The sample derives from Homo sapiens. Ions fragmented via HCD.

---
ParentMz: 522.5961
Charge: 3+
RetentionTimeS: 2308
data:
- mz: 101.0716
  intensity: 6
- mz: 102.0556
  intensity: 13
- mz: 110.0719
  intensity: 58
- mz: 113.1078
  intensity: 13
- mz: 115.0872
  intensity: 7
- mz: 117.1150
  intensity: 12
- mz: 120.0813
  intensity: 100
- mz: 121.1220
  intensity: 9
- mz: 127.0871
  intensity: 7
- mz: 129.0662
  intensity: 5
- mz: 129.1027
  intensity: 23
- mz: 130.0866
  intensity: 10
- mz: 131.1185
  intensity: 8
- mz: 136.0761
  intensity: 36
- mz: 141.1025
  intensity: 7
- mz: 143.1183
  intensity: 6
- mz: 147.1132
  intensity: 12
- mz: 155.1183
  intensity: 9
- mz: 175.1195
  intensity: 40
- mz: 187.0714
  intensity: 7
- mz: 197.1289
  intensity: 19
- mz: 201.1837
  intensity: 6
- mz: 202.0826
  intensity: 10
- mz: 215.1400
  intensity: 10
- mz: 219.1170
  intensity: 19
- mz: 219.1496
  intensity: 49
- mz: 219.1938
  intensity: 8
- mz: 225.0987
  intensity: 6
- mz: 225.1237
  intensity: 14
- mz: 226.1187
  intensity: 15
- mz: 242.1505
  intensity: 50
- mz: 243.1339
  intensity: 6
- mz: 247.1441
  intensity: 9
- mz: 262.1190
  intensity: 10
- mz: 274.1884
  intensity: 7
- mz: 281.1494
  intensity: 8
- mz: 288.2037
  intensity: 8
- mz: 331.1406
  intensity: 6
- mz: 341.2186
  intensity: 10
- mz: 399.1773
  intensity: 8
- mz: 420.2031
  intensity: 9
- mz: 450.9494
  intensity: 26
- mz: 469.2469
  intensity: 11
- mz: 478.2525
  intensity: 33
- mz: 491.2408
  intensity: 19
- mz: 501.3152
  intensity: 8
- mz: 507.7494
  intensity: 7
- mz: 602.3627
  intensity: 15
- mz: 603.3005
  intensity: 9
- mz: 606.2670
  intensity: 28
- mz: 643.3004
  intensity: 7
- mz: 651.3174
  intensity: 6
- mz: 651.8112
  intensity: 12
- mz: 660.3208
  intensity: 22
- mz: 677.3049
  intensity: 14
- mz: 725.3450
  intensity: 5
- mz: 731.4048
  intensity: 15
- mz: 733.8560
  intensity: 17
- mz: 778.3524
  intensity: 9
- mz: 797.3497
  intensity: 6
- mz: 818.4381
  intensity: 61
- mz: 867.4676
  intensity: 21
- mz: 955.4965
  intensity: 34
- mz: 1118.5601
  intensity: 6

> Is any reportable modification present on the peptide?
The answer is no.

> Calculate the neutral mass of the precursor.
1564.766 Da; that is (m/z − 1.00728) times 3.

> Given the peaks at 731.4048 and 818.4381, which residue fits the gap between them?
The two peaks differ by 87.0333; this matches serine (S), residue mass 87.0320.

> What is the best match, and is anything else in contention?
1) VFNSYHSETNIVR (0.99)

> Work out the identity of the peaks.
imm F 120.0813 | y7 818.4381 | imm H 110.0719 | a2 219.1496 | y1 175.1195 | imm Y 136.0761 | y8 955.4965 | y8++ 478.2525 | y11++ 660.3208 | y12++ 733.8560 | y6 731.4048 | y5 602.3627 | imm E 102.0556 | y11-NH3++ 651.8112 | y8-H2O++ 469.2469 | int. FN 262.1190 | int. NS 202.0826 | b2 247.1441 | y10++ 603.3005 | y4 501.3152 | y2 274.1884 | int. HS 225.0987 | y9 1118.5601 | y11-H2O++ 651.3174 | y12-NH3++ 725.3450

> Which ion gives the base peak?
The peak at m/z 120.0813 is imm F: the immonium ion of phenylalanine.

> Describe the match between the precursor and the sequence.
Against the calculated m/z of 522.5951, the error is +2.0 ppm.

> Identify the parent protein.
Glycine dehydrogenase (decarboxylating), mitochondrial (GLDC, P23378), residues 524 to 536.

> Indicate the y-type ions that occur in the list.
y1, y2, y4, y5, y6, y7, y8, y9, y10, y11 and y12.